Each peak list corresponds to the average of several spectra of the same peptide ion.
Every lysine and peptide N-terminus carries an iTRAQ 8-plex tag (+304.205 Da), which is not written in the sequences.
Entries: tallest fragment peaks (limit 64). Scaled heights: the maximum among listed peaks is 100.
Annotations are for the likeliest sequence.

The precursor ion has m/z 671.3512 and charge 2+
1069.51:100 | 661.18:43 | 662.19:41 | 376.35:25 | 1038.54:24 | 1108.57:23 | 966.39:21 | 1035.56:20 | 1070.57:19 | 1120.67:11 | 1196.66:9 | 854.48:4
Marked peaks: [(376.35, "b_1"), (966.39, "y_8")]
Peptide call: ALDEGYDVR, probability 0.60

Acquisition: Organism(s): Arabidopsis thaliana. MS/MS fragmentation: CID. Fragments were measured at unit resolution, so match them within 0.5 m/z.